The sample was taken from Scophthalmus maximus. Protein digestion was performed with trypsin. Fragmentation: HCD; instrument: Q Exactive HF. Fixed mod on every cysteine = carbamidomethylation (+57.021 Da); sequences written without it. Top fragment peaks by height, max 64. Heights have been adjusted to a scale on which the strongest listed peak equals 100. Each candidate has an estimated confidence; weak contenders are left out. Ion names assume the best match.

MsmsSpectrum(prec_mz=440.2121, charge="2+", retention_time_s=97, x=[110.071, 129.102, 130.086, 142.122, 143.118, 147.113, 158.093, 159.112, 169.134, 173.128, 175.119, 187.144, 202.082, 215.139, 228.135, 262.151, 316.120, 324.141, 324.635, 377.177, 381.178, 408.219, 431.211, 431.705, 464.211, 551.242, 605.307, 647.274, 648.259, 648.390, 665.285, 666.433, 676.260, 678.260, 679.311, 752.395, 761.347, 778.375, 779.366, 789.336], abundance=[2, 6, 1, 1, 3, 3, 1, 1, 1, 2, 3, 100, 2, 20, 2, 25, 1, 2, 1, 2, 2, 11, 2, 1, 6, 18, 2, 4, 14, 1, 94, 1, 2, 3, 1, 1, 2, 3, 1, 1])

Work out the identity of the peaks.
y1 +R 175.119
y2 +S 262.151
y3 +D 377.177
y4 +S 464.211
y5 +S 551.242
y6 +N 665.285
y7 +L 778.375
b2 +TL 215.139
y1-17 158.093
y6-18 647.274
y6-17 648.259
y6-18^2 324.141
y6-17^2 324.635
y7-17 761.347
y7-17^2 381.178
a2 187.144
p-18^2 431.211
internal NS 202.082
internal LN 228.135

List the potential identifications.
TLNSSDSR [0.99]

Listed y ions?
y1, y2, y3, y4, y5, y6 and y7.